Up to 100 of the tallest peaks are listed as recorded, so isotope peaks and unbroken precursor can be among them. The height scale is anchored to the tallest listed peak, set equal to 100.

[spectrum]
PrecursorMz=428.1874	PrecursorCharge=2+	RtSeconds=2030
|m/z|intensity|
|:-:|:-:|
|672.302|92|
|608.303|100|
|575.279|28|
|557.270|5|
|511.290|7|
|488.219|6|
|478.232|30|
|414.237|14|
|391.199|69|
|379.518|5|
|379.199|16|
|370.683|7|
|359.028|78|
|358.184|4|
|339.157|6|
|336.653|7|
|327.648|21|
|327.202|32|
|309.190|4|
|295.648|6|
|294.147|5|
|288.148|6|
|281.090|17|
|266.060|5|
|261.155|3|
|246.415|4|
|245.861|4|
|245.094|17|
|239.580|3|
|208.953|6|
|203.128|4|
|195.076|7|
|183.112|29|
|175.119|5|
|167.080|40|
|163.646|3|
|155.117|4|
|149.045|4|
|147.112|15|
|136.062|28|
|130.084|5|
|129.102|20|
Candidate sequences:
1) LS(ph)PSPM(ox)K (prob. 0.99)
Molecular formula: C33H59N8O14PS | Theoretical neutral mass: 854.3609 Da | Error: -0.8 ppm | Bond coverage: 5 of 6 | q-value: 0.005 | Protein: Cytospin-A (SPECC1L, Q69YQ0) | Location: 867-873 | Neutral mass: 854.360 Da | Residues the ladder does not order: L1-S2
Fragment assignments: y1-H2O (129.102), y1-NH3 (130.084), y1 (147.112), b2-H3PO4 (183.112), b2 (281.090), y5++ (288.148), y2 (294.147), y3-CH4SO (327.202), precursor-H3PO4++ (379.199), y3 (391.199), y4 (478.232), y5-H2O (557.270), y5 (575.279)

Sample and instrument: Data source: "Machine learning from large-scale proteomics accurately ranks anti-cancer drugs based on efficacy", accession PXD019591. Material from Homo sapiens was analysed. Sample conditions: material: cancer cell line. Protein digestion was performed with trypsin. Acquisition was done on Q Exactive Plus.